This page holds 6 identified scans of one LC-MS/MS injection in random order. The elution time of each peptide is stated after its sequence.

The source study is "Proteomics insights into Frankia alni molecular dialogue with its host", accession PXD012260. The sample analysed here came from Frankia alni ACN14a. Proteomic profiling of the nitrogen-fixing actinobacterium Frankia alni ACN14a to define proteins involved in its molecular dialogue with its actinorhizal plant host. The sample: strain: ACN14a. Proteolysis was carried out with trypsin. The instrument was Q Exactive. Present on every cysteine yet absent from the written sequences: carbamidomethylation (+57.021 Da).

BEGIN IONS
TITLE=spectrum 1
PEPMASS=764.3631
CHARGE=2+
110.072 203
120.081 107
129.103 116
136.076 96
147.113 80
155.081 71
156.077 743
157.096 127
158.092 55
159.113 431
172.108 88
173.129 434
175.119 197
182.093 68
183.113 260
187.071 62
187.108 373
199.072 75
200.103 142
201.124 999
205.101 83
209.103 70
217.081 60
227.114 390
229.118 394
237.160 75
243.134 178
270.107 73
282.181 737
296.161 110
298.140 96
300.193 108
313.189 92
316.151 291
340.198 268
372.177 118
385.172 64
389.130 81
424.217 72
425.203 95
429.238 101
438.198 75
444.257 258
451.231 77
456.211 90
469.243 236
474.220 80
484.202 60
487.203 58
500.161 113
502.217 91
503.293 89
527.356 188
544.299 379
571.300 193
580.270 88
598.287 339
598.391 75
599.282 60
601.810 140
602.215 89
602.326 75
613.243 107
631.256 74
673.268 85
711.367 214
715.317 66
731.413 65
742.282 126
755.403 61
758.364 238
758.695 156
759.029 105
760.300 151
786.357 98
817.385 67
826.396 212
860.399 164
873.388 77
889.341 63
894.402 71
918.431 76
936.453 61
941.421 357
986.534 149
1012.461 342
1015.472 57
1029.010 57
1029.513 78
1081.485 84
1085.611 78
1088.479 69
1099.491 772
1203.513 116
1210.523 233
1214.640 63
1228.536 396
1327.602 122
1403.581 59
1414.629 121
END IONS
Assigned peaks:
110.072	imm H
156.077	y1
159.113	internal-SV-CO
173.129	a2
183.113	b2-H2O
187.071	internal-AD
187.108	internal-SV
199.072	internal-ES-H2O
201.124	b2
209.103	y2-H2O
217.081	internal-ES
227.114	y2
229.118	internal-VE
243.134	internal-IE
282.181	b3-H2O
298.140	internal-SVE-H2O
300.193	b3
316.151	internal-SVE
340.198	y3
372.177	internal-IEE
389.130	internal-SADD
429.238	b4
451.231	y4-H2O
469.243	y4
487.203	internal-DIEE
580.270	y5-H2O
598.287	y5
711.367	y6
826.396	y7
941.421	y8
1012.461	y9
1081.485	y10-H2O
1099.491	y10
1210.523	y11-H2O
1228.536	y11
1327.602	y12
1414.629	y13
Match: ISVESADDIEELAH
Estimated confidence: firm, 99%
Elution time: 49.4 minutes

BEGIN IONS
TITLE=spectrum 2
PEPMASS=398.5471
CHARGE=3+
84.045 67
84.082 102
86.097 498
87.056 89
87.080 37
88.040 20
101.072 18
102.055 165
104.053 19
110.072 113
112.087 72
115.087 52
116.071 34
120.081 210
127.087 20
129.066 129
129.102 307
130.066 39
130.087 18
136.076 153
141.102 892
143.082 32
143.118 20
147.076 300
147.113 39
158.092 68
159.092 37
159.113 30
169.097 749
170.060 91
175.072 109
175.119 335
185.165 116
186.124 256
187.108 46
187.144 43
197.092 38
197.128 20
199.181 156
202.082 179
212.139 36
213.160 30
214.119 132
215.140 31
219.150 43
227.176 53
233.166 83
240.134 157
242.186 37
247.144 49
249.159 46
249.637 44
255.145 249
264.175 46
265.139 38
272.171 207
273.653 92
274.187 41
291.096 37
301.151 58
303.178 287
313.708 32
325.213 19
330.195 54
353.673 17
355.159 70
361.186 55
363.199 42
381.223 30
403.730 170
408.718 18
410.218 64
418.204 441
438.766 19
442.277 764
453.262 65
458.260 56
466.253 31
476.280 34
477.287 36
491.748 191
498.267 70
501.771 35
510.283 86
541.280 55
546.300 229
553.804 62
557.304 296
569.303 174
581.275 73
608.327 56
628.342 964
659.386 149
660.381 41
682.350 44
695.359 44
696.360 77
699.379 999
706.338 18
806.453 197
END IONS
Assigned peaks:
84.082	imm K-NH3
86.097	imm L/I
87.056	imm N
112.087	imm R-NH3
120.081	imm F
147.076	a2
158.092	y1-NH3
175.072	b2
175.119	y1
265.139	y5-NH3(2+)
273.653	y5(2+)
301.151	internal-SNV
303.178	y3
330.195	y6(2+)
361.186	internal-NVF
403.730	y7(2+)
418.204	y4
453.262	y8(2+)
501.771	y9-NH3(2+)
510.283	y9(2+)
546.300	y5
553.804	y10(2+)
659.386	y6
806.453	y7
Match: SSNVFLKN[+0.9840]GAR
Estimated confidence: firm, 99%
Elution time: 23.1 minutes

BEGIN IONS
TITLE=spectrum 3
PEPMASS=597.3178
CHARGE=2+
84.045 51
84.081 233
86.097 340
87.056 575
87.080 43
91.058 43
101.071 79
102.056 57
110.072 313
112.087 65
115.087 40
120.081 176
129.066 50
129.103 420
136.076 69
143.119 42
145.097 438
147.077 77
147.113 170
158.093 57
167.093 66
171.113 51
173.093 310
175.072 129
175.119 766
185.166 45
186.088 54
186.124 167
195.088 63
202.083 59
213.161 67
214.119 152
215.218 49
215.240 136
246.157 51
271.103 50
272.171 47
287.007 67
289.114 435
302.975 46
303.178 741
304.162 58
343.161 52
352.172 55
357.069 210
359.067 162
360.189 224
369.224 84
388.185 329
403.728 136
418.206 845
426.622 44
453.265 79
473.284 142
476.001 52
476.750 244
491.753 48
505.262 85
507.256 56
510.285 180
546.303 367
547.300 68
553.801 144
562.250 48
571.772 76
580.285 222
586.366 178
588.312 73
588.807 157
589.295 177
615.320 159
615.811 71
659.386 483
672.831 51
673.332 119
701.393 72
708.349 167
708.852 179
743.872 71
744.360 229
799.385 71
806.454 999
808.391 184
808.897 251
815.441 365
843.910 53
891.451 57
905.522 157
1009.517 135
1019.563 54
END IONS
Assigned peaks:
84.081	imm K-NH3
86.097	imm L/I
87.056	imm N
101.071	internal-GA-CO
112.087	imm R-NH3
120.081	imm F
129.066	internal-GA
147.077	a2
158.093	y1-NH3
175.072	b2
175.119	y1
186.124	internal-NV-CO
202.083	internal-SN
214.119	internal-NV
246.157	y2
271.103	b3-H2O
289.114	b3
303.178	y3
360.189	a4
388.185	b4
403.728	y7(2+)
418.206	y4
453.265	y8(2+)
510.285	y9(2+)
546.303	y5
553.801	y10(2+)
588.312	prec-H2O(2+)
588.807	prec-NH3(2+)
659.386	y6
806.454	y7
891.451	b8
905.522	y8
1019.563	y9
Match: SSNVFLKN[+0.9840]GAR
Estimated confidence: firm, 99%
Elution time: 23.1 minutes

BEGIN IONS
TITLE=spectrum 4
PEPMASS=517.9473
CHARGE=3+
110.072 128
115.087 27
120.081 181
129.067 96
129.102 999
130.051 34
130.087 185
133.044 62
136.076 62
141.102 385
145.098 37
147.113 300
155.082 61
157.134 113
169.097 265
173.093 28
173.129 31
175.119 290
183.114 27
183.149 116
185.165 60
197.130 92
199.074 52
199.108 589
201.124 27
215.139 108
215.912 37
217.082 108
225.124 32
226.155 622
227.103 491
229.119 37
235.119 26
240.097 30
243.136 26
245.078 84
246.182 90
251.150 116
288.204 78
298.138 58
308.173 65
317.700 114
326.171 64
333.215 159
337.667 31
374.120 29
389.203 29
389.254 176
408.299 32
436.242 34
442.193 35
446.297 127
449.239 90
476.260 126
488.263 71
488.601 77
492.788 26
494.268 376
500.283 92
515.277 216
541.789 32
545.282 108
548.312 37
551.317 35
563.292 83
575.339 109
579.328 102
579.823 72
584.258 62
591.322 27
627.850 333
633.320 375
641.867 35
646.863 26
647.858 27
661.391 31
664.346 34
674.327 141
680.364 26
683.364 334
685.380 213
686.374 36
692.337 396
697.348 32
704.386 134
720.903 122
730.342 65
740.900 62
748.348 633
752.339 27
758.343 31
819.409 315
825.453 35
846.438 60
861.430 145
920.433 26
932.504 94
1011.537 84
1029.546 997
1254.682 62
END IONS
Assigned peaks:
129.102	y1-H2O
130.087	y1-NH3
141.102	a2
147.113	y1
169.097	b2
215.139	y4-NH3(2+)
246.182	y2
298.138	b3
326.171	internal-PID
333.215	y3
374.120	internal-DEE
446.297	y4
494.268	y13(3+)
515.277	y9(2+)
551.317	internal-PKPID
575.339	y5
579.328	y10(2+)
584.258	internal-PIDEE
627.850	y11(2+)
680.364	internal-PKPIDE
683.364	y12-H2O(2+)
686.374	y6-H2O
704.386	y6
740.900	y13(2+)
819.409	y7
932.504	y8
1011.537	y9-H2O
1029.546	y9
1254.682	y11
Match: APEPKPIDEELSVK
Estimated confidence: firm, 99%
Elution time: 32.2 minutes

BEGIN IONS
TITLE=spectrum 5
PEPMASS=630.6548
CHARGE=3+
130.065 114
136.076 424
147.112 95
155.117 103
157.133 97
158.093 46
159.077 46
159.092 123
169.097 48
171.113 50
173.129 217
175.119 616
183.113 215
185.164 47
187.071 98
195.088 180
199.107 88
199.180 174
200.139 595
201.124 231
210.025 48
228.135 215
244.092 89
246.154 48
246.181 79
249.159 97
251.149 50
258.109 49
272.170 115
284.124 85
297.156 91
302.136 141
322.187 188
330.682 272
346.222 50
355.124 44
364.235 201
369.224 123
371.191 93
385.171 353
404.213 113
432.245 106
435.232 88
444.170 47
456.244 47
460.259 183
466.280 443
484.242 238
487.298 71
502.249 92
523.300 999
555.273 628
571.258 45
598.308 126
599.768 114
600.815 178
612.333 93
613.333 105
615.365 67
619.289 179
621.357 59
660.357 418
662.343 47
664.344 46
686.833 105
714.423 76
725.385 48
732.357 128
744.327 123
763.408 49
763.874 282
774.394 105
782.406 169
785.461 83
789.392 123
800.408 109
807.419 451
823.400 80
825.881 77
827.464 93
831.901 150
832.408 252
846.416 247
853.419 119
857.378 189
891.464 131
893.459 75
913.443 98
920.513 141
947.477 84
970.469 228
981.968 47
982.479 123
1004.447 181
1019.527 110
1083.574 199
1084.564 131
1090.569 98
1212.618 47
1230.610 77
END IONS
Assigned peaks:
136.076	imm Y
158.093	y1-NH3
175.119	y1
199.180	a2
272.170	y2
330.682	y6(2+)
346.222	b3-H2O
364.235	b3
369.224	y3
404.213	y7(2+)
444.170	internal-GEQE
466.280	y4
523.300	y5
555.273	y14(3+)
598.308	y10-NH3(2+)
660.357	y6
763.874	y13(2+)
789.392	b7-H2O
807.419	y7
823.400	y14-H2O(2+)
832.408	y14(2+)
920.513	y8
970.469	b8
1083.574	y9
1212.618	y10
1230.610	b10
Match: LLHGEQEYIFHGPPPR
Estimated confidence: good, 90%
Elution time: 33.5 minutes

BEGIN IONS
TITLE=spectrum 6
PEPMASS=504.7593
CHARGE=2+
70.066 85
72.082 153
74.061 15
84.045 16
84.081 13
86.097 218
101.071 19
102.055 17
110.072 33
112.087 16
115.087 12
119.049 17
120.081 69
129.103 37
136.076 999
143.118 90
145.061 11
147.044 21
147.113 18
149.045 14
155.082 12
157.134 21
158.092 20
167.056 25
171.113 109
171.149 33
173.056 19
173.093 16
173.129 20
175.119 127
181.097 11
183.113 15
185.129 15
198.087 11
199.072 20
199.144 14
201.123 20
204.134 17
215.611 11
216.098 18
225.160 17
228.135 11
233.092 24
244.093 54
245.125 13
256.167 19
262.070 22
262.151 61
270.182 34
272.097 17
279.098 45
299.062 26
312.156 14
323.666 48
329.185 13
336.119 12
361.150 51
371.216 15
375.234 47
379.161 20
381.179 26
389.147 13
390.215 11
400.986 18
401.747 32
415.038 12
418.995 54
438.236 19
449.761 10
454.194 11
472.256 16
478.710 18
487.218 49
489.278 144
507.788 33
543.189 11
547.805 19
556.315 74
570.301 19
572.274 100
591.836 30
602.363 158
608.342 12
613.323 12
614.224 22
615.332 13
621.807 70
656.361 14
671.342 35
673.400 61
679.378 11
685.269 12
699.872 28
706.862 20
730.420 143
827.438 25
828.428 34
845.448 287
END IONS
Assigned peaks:
86.097	imm L/I
112.087	imm R-NH3
136.076	imm Y
145.061	internal-N[+0.9840]G-CO
157.134	internal-AL-CO
158.092	y1-NH3
173.056	internal-N[+0.9840]G
173.129	internal-IS-CO
175.119	y1
183.113	internal-IS-H2O
185.129	internal-AL
201.123	internal-IS
228.135	internal-LN
244.093	internal-N[+0.9840]GA
245.125	y2-NH3
262.070	b2-NH3
262.151	y2
279.098	b2
336.119	b3
375.234	y3
389.147	b4-H2O
472.256	y4-NH3
489.278	y4
602.363	y5
673.400	y6
730.420	y7
827.438	y8-H2O
828.428	y8-NH3
845.448	y8
Match: YN[+0.9840]GALNISR
Estimated confidence: firm, 99%
Elution time: 31.4 minutes